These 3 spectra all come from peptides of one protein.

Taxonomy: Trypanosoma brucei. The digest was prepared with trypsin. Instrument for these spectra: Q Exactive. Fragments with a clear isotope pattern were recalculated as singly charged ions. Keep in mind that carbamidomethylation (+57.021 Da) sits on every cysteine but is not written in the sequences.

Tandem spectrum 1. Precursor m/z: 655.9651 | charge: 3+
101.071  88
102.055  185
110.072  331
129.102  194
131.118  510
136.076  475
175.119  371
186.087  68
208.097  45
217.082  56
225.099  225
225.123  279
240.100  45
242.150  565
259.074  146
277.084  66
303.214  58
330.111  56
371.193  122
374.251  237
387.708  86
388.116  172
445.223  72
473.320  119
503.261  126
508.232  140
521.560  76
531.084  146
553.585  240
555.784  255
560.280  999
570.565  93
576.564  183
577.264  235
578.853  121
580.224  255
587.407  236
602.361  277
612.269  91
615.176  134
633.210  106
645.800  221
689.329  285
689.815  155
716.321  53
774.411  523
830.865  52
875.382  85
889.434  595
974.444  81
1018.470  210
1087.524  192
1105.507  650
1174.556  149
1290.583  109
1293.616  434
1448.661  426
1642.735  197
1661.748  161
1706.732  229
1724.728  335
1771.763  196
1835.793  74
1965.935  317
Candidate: IQEM(ox)ASGQSEDGDEVAKR [very strong]
Fragment assignments:
imm. Q: 101.071
imm. E: 102.055
y1: 175.119
int. GQ: 186.087
int. SE: 217.082
b2-NH3: 225.123
b2: 242.150
int. EM(ox)-H2O: 259.074
int. EM(ox): 277.084
y2: 303.214
b3: 371.193
y3: 374.251
y7^2: 387.708
y8^2: 445.223
y4: 473.320
y5: 602.361
y12^2: 645.800
y14-NH3^2: 716.321
y7: 774.411
y8: 889.434
y10: 1105.507
y12: 1290.583
y14: 1448.661
y16-H2O: 1706.732
y16: 1724.728

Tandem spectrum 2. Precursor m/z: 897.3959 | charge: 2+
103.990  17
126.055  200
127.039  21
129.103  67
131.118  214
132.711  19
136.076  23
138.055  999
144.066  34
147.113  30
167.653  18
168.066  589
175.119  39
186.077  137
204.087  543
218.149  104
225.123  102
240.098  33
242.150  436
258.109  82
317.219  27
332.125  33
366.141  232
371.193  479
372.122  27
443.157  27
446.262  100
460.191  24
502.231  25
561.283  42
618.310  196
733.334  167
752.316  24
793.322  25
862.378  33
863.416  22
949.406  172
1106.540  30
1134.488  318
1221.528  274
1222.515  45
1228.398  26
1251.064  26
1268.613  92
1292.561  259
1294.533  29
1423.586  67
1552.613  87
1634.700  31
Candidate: IQEMASGQSEDGDEVAK [very strong]
Fragment assignments:
y1-H2O: 129.103
y1: 147.113
y2: 218.149
b2-NH3: 225.123
int. QE-H2O: 240.098
b2: 242.150
int. QE: 258.109
y3: 317.219
int. EMA: 332.125
b3: 371.193
y4: 446.262
b4: 502.231
y5: 561.283
y6: 618.310
y7: 733.334
y8: 862.378
y9: 949.406
y11: 1134.488
y12: 1221.528
y13: 1292.561
y14: 1423.586

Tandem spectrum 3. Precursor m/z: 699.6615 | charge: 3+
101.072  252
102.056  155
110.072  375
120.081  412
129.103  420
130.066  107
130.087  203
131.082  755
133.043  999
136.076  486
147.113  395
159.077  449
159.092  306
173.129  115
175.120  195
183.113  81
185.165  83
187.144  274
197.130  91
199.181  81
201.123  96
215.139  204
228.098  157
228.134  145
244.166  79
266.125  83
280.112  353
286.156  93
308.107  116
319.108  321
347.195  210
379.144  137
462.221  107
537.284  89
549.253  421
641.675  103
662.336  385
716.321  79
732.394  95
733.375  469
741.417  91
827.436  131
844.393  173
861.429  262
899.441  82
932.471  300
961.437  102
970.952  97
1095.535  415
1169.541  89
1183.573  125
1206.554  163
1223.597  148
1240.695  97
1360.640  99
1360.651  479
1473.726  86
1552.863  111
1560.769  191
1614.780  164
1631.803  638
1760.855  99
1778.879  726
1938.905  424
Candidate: SACFASLHQYAQALSDAEK [very strong]
Fragment assignments:
imm. Q: 101.072
imm. E: 102.056
imm. H: 110.072
imm. F: 120.081
y1-H2O: 129.103
y1-NH3: 130.087
a2: 131.082
imm. C(cam): 133.043
imm. Y: 136.076
y1: 147.113
b2: 159.077
int. SL-CO: 173.129
int. SL-H2O: 183.113
int. SL: 201.123
y5-H2O^2: 266.125
int. CF-CO: 280.112
int. CF: 308.107
b3: 319.108
y3: 347.195
int. ACF: 379.144
y4: 462.221
y5: 549.253
y6: 662.336
y7: 733.375
y8: 861.429
y9: 932.471
y17-NH3^2: 961.437
y10: 1095.535
y11: 1223.597
y12: 1360.651
y13: 1473.726
y14: 1560.769
y15-NH3: 1614.780
y15: 1631.803
y16-H2O: 1760.855
y16: 1778.879
y17: 1938.905

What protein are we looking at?
Stress-induced protein sti1, putative (Tb05.26K5.210, Q57ZX0).

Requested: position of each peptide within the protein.
SACFASLHQYAQALSDAEK (44-62), IQEMASGQSEDGDEVAK (477-493), IQEMASGQSEDGDEVAKR (477-494).

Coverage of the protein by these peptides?
7%, that is 37 of 550 residues.